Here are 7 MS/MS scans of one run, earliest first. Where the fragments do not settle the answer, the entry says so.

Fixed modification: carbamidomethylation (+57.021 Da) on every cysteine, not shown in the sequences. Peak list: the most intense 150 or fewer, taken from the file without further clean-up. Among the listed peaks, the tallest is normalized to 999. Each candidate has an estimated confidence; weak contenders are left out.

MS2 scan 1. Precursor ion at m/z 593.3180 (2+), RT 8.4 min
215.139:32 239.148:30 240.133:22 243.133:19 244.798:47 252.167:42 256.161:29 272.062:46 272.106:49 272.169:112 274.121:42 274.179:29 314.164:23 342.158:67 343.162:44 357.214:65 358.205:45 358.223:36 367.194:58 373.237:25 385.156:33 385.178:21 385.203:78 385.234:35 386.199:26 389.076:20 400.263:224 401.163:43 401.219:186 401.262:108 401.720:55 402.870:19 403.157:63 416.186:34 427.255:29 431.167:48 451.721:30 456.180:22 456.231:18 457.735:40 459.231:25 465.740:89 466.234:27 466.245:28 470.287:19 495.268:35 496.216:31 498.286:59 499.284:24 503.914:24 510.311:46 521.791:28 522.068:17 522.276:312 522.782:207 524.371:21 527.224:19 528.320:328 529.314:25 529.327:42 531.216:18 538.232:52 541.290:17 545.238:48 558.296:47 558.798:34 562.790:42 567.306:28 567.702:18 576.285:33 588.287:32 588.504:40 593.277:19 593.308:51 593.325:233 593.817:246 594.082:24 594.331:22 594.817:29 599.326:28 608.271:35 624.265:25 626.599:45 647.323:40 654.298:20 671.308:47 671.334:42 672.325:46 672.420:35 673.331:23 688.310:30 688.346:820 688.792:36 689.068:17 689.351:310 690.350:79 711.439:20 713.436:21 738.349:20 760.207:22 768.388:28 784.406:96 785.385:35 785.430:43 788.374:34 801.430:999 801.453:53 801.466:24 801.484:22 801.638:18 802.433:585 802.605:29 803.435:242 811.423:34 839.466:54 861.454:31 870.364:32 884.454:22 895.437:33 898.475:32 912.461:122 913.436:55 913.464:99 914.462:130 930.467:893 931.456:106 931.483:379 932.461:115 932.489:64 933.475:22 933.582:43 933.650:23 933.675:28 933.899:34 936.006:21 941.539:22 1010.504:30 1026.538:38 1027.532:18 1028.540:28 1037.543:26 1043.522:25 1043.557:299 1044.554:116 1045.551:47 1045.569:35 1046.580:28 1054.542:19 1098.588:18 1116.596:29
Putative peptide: AALELCQKPR
Match probability: 0.99
Bonds covered: 7 of 9
What each peak is: 801.430 [y6], 930.467 [y7], 688.346 [y5], 528.320 [y4], 522.276 [y8^2], 689.351 [y5+i], 1043.557 [y8], 400.263 [y3], 522.782 [y8^2+i], 401.219 [y6^2], 914.462 [b8], 912.461 [y7-H2O], 1044.554 [y8+i], 272.169 [y2], 401.262 [y3+i], 913.464 [y7-H2O+i], 784.406 [y6-NH3], 465.740 [y7^2], 690.350 [y5+2i], 385.203 [b4], 403.157 [int(ELC)], 498.286 [b5], 367.194 [b4-H2O], 401.720 [y6^2+i], 913.436 [y7-NH3], 1045.551 [y8+2i], 510.311 [y4-H2O], 274.121 [int(LC)], 529.327 [y4+i], 457.735 [b8^2], 1026.538 [y8-NH3], 256.161 [b3], 466.245 [y7^2+i], 243.133 [int(LE)], 1027.532 [y8-NH3+i], 531.216 [int(ELCQ)]

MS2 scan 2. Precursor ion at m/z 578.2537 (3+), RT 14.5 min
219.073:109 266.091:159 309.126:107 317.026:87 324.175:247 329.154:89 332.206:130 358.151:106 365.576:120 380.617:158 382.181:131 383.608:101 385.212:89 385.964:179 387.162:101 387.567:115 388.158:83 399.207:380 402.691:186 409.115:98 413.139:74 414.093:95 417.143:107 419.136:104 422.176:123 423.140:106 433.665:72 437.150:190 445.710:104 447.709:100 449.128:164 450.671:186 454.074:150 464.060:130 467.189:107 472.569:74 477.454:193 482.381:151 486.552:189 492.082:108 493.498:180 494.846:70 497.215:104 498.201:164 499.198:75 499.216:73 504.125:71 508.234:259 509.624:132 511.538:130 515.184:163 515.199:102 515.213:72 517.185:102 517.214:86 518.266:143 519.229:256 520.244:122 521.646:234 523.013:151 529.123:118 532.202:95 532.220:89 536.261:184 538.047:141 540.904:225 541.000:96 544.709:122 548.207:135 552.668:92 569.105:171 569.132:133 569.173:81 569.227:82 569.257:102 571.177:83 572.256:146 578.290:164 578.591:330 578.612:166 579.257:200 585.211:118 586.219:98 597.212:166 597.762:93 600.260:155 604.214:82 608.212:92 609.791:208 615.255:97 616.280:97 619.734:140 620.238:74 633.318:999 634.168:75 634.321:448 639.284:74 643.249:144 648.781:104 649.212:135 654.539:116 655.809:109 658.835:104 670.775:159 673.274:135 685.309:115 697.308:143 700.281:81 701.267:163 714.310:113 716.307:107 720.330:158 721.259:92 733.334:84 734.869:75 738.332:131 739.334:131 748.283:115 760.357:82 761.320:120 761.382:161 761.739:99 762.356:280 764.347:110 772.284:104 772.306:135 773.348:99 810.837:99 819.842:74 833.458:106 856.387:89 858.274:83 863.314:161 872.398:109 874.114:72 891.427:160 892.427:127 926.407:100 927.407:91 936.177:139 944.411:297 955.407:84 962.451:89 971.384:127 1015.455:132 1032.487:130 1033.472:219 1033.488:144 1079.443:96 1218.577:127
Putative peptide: PCQEWAAQEPHSHR
Match probability: 0.99
Bonds covered: 9 of 13 | Termini: one end was not made by the enzyme
What each peak is: 633.318 [y5], 634.321 [y5+i], 399.207 [y3], 944.411 [y8-NH3], 762.356 [y6], 508.234 [y9-NH3^2], 519.229 [y4-NH3], 609.791 [y10^2], 536.261 [y4], 701.267 [b5], 572.256 [prec-H2O^3], 1033.488 [y9+i], 518.266 [y4-H2O], 673.274 [a5], 772.306 [b6], 1015.455 [y9-NH3], 382.181 [y3-NH3], 738.332 [y12^2], 1032.487 [y9], 971.384 [b8], 1218.577 [y10], 872.398 [y7-H2O], 358.151 [a3], 445.710 [y7^2], 515.199 [b4], 387.162 [int(EWA)], 616.280 [y5-NH3], 604.214 [int(CQEW)]

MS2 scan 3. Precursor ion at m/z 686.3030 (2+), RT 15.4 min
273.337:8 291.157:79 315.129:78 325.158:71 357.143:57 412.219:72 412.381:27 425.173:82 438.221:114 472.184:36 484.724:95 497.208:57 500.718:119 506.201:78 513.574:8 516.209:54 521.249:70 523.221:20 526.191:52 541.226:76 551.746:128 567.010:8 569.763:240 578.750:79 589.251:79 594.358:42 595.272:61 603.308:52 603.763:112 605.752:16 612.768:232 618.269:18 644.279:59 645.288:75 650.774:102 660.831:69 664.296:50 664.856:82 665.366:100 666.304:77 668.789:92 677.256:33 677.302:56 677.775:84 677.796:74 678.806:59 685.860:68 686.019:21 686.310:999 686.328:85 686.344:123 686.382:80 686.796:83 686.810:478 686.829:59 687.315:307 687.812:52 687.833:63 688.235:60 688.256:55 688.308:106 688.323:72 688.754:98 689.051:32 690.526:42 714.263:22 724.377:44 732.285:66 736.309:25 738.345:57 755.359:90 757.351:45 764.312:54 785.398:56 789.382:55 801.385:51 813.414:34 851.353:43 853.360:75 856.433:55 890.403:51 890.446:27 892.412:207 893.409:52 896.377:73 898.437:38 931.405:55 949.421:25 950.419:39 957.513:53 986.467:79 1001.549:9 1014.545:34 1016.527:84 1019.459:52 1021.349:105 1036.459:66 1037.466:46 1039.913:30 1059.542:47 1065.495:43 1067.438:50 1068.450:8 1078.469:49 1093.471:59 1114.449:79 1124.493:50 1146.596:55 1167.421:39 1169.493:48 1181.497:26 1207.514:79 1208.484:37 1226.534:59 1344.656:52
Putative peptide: FSTSGHAYTDTGK
Match probability: 0.99
Bonds covered: 8 of 12 | Termini: one end was not made by the enzyme
What each peak is: 686.310 [prec^2], 612.768 [y12^2], 892.412 [y8], 603.763 [y12-H2O^2], 688.308 [b7], 755.359 [y7], 1207.514 [b12-H2O], 666.304 [y6-H2O], 677.796 [prec-NH3^2], 521.249 [y5], 1036.459 [y10], 738.345 [y7-NH3], 677.302 [prec-H2O^2], 931.405 [y9-H2O], 893.409 [y8+i], 1019.459 [y10-NH3], 1067.438 [b10], 1037.466 [y10+i], 851.353 [b8], 949.421 [y9], 1068.450 [b10+i]

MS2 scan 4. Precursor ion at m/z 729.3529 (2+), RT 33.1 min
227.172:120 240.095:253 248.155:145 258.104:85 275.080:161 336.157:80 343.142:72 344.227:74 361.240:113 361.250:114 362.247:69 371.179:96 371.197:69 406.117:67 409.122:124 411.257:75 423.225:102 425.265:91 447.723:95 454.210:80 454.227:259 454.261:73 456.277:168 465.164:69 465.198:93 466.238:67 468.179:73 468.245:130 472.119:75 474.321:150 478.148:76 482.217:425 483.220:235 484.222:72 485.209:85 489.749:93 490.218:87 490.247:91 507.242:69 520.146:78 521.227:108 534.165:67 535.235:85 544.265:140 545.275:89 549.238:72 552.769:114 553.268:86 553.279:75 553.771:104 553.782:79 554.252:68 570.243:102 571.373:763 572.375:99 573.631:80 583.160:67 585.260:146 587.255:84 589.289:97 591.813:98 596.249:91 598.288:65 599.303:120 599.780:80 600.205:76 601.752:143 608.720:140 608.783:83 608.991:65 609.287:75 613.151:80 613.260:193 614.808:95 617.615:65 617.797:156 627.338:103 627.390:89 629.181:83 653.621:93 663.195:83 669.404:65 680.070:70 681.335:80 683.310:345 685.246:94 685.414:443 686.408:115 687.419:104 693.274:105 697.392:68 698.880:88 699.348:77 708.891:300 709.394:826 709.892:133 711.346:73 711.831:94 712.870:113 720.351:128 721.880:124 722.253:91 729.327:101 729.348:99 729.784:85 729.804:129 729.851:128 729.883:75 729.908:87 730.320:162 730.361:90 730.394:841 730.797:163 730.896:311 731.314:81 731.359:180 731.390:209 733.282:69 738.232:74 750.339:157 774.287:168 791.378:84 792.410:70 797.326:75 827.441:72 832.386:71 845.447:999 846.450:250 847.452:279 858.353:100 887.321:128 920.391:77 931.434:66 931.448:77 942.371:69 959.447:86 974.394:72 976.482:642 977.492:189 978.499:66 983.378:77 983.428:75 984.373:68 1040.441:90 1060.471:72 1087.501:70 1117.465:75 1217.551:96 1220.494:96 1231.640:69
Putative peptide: [Glu->pyro-Glu]-ELEQMCNPIITK
Match probability: 0.75
What each peak is: 845.447 [y7], 571.373 [y5], 976.482 [y8], 685.414 [y6], 482.217 [b4], 846.450 [y7+i], 483.220 [b4+i], 613.260 [b5], 977.492 [y8+i], 474.321 [y4], 585.260 [a5], 248.155 [y2], 544.265 [y9-NH3^2], 729.851 [prec^2+i], 720.351 [prec-H2O^2], 887.321 [b7], 552.769 [y9^2], 361.240 [y3], 553.771 [y9^2+2i], 423.225 [y7^2], 572.375 [y5+i], 729.348 [prec^2], 553.268 [y9^2+i], 959.447 [y8-NH3], 485.209 [int(CNPI)], 608.783 [y10-NH3^2], 609.287 [y10-NH3^2+i], 484.222 [b4+2i], 406.117 [int(MCN)], 978.499 [y8+2i]

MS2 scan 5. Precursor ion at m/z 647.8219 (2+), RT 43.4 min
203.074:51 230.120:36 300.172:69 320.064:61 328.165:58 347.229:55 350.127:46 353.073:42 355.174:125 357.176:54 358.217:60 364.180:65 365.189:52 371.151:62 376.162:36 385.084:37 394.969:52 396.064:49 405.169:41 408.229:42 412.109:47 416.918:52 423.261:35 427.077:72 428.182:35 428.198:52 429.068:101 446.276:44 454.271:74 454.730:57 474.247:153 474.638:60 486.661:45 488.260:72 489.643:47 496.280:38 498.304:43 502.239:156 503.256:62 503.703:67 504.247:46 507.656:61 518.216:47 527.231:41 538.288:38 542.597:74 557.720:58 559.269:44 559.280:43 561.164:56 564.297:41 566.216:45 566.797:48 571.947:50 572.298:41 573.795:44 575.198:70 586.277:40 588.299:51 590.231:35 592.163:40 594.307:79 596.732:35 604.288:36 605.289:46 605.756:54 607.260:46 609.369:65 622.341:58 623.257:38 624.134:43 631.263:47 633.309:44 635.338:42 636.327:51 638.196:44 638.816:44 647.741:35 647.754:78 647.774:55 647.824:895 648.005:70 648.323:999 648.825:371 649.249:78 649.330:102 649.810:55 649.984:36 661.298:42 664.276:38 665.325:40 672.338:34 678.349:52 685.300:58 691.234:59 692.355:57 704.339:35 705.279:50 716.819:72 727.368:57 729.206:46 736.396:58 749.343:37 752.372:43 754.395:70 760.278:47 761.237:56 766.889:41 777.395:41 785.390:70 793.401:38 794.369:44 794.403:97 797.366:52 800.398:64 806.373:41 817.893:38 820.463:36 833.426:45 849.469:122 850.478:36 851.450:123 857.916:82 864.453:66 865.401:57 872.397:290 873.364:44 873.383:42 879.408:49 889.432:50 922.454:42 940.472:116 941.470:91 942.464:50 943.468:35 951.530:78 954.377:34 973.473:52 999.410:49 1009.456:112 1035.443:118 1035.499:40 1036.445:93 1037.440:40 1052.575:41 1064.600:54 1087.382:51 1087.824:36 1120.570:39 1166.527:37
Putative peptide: not identified

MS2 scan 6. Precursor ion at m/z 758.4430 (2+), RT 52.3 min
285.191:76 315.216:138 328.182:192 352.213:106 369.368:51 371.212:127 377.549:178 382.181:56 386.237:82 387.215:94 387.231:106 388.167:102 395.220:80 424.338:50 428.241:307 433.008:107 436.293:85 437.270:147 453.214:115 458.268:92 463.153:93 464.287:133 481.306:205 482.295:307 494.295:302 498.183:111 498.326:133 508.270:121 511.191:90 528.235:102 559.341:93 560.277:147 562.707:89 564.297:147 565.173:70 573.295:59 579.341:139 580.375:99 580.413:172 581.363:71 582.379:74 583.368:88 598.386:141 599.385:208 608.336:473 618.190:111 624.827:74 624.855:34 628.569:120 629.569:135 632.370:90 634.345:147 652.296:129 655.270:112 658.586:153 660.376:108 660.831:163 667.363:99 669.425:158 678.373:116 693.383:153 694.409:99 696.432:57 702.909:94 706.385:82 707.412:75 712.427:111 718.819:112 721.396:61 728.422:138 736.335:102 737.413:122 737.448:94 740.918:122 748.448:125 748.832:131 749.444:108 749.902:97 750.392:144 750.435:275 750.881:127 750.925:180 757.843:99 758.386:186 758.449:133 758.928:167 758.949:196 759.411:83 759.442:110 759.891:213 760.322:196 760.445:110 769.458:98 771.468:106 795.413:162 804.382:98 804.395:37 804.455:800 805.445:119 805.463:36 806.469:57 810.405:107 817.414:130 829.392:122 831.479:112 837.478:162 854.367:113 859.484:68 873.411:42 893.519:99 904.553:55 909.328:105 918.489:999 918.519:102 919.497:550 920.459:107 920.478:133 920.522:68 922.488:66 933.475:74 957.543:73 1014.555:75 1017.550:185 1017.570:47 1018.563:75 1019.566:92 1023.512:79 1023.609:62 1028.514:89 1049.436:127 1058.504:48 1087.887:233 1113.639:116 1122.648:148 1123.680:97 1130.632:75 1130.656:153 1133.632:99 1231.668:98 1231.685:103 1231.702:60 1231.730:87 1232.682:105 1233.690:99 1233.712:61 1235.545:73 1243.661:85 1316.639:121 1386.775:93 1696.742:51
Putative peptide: LK[Carbamyl]TLVNPVNVTFK
Match probability: 0.85
Runners-up: [Carbamyl]-LKTLVNPVNVTFK (0.05)
Bonds covered: 9 of 12
What each peak is for the leading candidate: 804.455 [y7], 608.336 [y5], 482.295 [b4-NH3], 494.295 [y4], 481.306 [b4-H2O], 693.383 [y12-NH3^2], 1130.656 [y10], 598.386 [b5], 1113.639 [y10-NH3], 712.427 [b6], 1232.682 [y11+i], 1231.685 [y11], 918.519 [y8], 580.375 [b5-H2O], 694.409 [b6-H2O], 1233.690 [y11+2i], 386.237 [b3], 395.220 [y3], 285.191 [b2], 707.412 [y6], 581.363 [b5-NH3], 1017.570 [y9], 805.463 [y7+i]

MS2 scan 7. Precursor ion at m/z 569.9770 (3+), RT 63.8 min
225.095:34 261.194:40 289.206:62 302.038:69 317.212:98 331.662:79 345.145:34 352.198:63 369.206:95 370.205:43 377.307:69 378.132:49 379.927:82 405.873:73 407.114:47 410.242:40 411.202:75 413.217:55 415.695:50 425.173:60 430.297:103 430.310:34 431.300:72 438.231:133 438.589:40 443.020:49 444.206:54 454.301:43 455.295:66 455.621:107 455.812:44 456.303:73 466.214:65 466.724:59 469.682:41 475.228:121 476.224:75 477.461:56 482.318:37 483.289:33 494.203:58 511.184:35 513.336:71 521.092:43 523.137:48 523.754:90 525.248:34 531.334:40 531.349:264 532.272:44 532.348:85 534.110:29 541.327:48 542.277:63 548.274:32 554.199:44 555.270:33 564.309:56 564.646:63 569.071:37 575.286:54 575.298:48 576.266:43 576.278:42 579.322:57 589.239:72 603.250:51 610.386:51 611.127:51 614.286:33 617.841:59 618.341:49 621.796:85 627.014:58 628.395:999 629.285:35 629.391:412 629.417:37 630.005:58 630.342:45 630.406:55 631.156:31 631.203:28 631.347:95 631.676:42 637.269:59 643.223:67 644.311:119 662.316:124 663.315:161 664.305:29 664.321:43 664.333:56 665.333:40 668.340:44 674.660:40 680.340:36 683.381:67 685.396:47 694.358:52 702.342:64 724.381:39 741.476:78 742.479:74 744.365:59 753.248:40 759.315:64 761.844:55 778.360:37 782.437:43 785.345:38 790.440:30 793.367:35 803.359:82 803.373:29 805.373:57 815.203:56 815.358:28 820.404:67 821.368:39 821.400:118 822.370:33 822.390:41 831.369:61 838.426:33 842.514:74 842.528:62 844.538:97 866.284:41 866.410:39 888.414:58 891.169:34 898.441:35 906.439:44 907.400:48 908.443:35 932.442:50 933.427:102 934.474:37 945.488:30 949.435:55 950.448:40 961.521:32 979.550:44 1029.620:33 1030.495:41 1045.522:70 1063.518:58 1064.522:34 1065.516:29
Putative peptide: QDVLHSWTIPTLGLK
Match probability: 0.90
Bonds covered: 9 of 14 | Termini: one end was not made by the enzyme
What each peak is: 628.395 [y6], 531.349 [y5], 663.315 [b6-NH3], 438.231 [b4-H2O], 662.316 [b6-H2O], 475.228 [b8-H2O^2], 430.297 [y4], 317.212 [y3], 369.206 [int(PTLG)], 532.348 [y5+i], 331.662 [b6-H2O^2], 741.476 [y7], 742.479 [y7+i], 513.336 [y5-H2O], 683.381 [y12^2], 564.646 [prec-NH3^3+i], 842.528 [y8], 617.841 [y11-H2O^2], 1063.518 [b9-NH3], 564.309 [prec-NH3^3], 949.435 [b8-H2O], 610.386 [y6-H2O], 618.341 [y11-H2O^2+i], 575.298 [b5-H2O], 664.321 [b6-NH3+i], 576.278 [b5-NH3], 866.410 [b7], 680.340 [b6], 1064.522 [b9-NH3+i], 790.440 [y14^2], 1065.516 [b9-NH3+2i]

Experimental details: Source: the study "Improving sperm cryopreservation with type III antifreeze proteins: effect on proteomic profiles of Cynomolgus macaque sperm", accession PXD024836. The sample: organism: Macaca fascicularis; material: sperm. Peptides were generated by digestion with trypsin. The instrument was timsTOF Pro.